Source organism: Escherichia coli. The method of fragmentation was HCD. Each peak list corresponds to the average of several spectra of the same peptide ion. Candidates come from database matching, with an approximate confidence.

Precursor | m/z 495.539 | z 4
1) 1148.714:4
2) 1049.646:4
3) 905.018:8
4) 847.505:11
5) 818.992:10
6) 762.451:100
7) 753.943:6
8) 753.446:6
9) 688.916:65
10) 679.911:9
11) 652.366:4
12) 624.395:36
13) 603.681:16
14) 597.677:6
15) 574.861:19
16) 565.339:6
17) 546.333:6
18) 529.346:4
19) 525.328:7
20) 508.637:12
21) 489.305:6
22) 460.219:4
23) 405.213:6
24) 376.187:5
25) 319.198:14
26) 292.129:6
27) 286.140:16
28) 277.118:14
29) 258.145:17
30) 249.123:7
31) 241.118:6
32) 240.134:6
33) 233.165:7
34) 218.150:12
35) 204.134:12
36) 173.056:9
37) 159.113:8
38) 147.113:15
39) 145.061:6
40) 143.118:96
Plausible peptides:
- AVN[Deamidated]GLFEVVKRIYGITAK - 99%
Molecular formula: C92H151N23O25
Theoretical neutral mass: 1978.1251 Da
Matched intensity: 89%
Bonds covered: 13 of 17
Assignments: 143.118 a(2), 145.061 int(N[Deamidated]G-CO), 147.113 y(1), 173.056 int(N[Deamidated]G), 218.150 y(2), 249.123 int(FE-CO), 258.145 a(3), 277.118 int(FE), 286.140 b(3), 319.198 y(3), 376.187 int(FEV), 489.305 y(5), 508.637 y(13)^3, 525.328 y(9)^2, 546.333 y(14)^3, 565.339 y(15)^3, 574.861 y(10)^2, 603.681 y(16)^3, 624.395 y(11)^2, 652.366 y(6), 679.911 y(12)-H2O^2, 688.916 y(12)^2, 753.446 y(13)-H2O^2, 753.943 y(13)-NH3^2, 762.451 y(13)^2, 818.992 y(14)^2, 847.505 y(15)^2, 905.018 y(16)^2, 1049.646 y(9), 1148.714 y(10)